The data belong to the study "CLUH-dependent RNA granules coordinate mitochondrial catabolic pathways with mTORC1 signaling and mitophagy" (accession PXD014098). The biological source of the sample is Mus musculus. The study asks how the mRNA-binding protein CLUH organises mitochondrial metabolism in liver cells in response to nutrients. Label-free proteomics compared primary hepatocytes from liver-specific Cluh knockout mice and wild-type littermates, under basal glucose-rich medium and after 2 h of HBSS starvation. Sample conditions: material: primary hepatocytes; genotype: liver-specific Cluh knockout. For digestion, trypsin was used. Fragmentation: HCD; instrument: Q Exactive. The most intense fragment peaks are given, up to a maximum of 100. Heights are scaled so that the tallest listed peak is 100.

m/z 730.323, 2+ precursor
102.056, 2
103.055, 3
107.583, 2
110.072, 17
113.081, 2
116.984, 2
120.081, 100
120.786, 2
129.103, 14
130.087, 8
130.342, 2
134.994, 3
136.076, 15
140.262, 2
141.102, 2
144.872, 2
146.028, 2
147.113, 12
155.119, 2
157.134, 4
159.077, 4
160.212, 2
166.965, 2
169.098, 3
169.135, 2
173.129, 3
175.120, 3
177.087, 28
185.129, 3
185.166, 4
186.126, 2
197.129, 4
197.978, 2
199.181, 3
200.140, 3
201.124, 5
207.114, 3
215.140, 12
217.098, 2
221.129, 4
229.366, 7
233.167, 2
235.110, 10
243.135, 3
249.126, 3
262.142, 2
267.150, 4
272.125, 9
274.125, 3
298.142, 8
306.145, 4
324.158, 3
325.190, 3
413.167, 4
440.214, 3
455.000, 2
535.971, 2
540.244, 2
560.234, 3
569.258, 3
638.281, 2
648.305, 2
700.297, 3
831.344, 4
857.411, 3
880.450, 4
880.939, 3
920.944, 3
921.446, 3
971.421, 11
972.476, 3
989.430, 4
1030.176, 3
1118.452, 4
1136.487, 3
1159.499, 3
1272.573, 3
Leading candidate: VGDPAEDFGTFFSA
Conf.: confident
Next best: none
Chemical formula: C67H90N14O23; Monoisotopic mass: 1458.6303 Da; Share of listed intensity explained: 54%; Backbone bonds with an ion: 7 of 13; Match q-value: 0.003; Protein's organism: Mus musculus; Cleavage: one end was not made by the enzyme; Residues the ladder does not order: V1-D3, P4-A5, D7-F8, G9-T10, S13-A14
Ion assignments: 102.06: imm(E), 120.08: imm(F), 129.10: a2, 141.10: PA-CO internal, 159.08: y2-H2O, 169.10: PA internal, 177.09: y2, 207.11: FS-CO internal, 217.10: FS-H2O internal, 221.13: TF-CO internal, 235.11: FS internal, 249.13: TF internal, 272.13: b3, 298.14: PAE internal, 306.15: y3-H2O, 324.16: y3, 413.17: DPAE internal, 440.21: b5, 560.23: PAEDF internal, 569.26: b6, 831.34: b8, 971.42: b10-H2O, 989.43: b10, 1136.49: b11